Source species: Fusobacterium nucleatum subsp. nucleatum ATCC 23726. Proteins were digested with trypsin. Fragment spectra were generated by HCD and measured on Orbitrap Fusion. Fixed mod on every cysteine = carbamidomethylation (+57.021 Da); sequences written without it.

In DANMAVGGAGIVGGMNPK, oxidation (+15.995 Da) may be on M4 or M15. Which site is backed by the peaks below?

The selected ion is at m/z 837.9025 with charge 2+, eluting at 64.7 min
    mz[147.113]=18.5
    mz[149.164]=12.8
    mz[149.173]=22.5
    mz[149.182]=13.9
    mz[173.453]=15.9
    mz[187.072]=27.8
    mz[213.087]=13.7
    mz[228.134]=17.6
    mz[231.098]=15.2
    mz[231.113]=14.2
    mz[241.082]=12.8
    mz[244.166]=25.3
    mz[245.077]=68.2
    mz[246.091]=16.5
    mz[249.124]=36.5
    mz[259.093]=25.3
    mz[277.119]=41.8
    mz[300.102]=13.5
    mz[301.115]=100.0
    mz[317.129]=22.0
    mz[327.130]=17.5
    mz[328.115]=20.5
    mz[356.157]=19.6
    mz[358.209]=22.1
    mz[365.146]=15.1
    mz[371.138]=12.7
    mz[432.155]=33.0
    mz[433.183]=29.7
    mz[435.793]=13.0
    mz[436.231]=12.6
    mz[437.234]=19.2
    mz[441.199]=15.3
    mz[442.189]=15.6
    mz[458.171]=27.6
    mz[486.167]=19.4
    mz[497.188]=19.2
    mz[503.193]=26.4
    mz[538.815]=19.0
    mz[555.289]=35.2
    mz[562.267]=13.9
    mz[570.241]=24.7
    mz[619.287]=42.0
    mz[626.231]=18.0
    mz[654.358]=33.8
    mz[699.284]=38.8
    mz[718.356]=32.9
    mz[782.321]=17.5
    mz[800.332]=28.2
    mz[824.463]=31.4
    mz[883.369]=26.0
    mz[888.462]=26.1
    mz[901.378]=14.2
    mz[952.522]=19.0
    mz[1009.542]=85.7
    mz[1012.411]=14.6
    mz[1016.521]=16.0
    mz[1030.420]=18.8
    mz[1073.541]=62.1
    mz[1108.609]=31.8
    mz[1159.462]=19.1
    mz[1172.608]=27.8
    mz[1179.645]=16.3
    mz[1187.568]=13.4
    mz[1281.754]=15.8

The site is M15, that is, DANMAVGGAGIVGGM[+15.9949]NPK. The site that agrees with b(4) at 432.155, y(6) at 619.287 and y(12) at 1073.541 is M15 and not M4.

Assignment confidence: 0.99
Assignments: {"301.115": "b(3)", "1009.542": "y(12)-CH4SO", "1073.541": "y(12)", "619.287": "y(6)", "699.284": "b(8)-NH3", "555.289": "y(6)-CH4SO", "654.358": "y(7)-CH4SO", "432.155": "b(4)", "718.356": "y(7)", "1108.609": "y(13)-CH4SO", "824.463": "y(9)-CH4SO", "1172.608": "y(13)", "187.072": "b(2)", "503.193": "b(5)", "888.462": "y(9)", "244.166": "y(2)", "358.209": "y(3)", "317.129": "internal ANM", "486.167": "b(5)-NH3", "952.522": "y(11)-CH4SO", "147.113": "y(1)", "228.134": "internal AVG", "1179.645": "y(14)-CH4SO", "1016.521": "y(11)", "562.267": "y(5)"}